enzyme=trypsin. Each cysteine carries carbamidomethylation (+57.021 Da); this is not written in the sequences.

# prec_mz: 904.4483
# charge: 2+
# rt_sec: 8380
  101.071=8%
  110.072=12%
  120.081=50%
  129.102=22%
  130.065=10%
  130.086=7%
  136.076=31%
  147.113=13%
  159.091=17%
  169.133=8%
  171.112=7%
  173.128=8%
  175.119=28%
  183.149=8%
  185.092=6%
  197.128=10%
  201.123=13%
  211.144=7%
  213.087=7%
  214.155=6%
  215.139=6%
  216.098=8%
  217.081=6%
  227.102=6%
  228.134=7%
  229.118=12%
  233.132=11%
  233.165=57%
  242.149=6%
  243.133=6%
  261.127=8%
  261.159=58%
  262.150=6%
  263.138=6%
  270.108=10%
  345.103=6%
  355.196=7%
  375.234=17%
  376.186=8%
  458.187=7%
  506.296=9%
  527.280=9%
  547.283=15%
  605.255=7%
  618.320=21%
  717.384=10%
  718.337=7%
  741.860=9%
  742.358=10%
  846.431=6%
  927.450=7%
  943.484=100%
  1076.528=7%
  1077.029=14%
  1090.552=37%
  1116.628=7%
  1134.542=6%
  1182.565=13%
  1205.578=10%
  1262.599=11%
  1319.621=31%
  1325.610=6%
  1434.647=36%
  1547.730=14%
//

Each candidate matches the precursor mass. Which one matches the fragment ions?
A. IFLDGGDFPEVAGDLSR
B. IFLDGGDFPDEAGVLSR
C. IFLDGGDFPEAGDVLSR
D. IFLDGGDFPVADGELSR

A. Matched b and y ion counts: 16 for A, 13 for B, 14 for C and 13 for D.

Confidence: 0.99
Marked peaks: 120.081 immonium F, 171.112 internal VA, 173.128 internal LS-CO, 175.119 y1, 201.123 internal LS, 227.102 internal PE, 228.134 internal VAG, 229.118 internal LD, 233.165 a2, 261.159 b2, 262.150 y2, 345.103 internal DGGD, 375.234 y3, 376.186 internal FLD, 547.283 y5, 618.320 y6, 717.384 y7, 718.337 b7, 846.431 y8, 943.484 y9, 1090.552 y10, 1205.578 y11, 1262.599 y12, 1319.621 y13, 1434.647 y14, 1547.730 y15